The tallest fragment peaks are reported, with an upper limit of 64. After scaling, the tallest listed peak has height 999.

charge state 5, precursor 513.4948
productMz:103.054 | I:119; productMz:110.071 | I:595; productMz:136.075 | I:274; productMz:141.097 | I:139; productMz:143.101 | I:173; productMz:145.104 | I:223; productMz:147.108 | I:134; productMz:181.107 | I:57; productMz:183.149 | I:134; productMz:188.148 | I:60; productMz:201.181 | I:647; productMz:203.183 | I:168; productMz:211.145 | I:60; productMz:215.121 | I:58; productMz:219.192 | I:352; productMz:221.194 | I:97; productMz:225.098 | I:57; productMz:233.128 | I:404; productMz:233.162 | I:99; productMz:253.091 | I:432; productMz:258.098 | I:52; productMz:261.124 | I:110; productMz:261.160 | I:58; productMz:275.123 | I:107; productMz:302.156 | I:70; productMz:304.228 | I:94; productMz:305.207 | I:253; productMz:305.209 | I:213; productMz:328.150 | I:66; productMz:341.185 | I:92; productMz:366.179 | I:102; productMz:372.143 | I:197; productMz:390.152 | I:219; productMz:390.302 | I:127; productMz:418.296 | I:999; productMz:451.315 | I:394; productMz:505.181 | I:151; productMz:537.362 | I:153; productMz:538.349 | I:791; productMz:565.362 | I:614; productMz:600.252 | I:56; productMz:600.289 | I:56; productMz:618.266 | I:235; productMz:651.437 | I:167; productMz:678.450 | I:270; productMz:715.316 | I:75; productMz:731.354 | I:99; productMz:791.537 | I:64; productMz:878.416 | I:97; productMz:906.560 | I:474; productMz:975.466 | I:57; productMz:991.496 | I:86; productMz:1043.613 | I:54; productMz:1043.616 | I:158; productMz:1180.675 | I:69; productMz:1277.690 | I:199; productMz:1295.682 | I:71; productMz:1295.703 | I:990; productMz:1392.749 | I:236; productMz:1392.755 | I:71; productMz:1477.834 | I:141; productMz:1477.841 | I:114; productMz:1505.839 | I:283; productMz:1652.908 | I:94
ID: [iTRAQ8plex]-LFILDHHDPLFPYLSK[iTRAQ8plex] (0.99)
PTMs: an iTRAQ 8-plex tag on the N-terminus and an iTRAQ 8-plex tag on K16
Mass error: -3.3 ppm
Share of listed intensity explained: 67%
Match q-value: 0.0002
Neutral mass: 2562.438 Da
Peak assignments: b1 at 418.30; b8 at 1295.70; y2 at 538.35; b2 at 565.36; imm(H) at 110.07; b5 at 906.56; internal DH at 253.09; internal PY-CO at 233.13; y1 at 451.32; b10 at 1505.84; imm(Y) at 136.08; b3 at 678.45; internal DHH at 390.15; cleaved tag at 305.21; b8-H2O at 1277.69; y3 at 651.44; b6 at 1043.62; internal DHHD at 505.18; internal PL-CO at 183.15; a1 at 390.30; a10 at 1477.84; internal PY at 261.12; internal HH at 275.12; internal LDH at 366.18; internal FI-CO at 233.16; b11 at 1652.91; b9 at 1392.76; b7 at 1180.68; b4 at 791.54; internal PL at 211.15; internal FI at 261.16; internal DH-CO at 225.10

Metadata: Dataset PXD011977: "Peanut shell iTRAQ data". The sample material stems from Arachis hypogaea. Conditions of this sample: run type: fraction series; material: shell; extract: high-pH reversed-phase peptide fraction; itraq channels: mixed treatment conditions. The protease here was trypsin. Measured on TripleTOF 5600.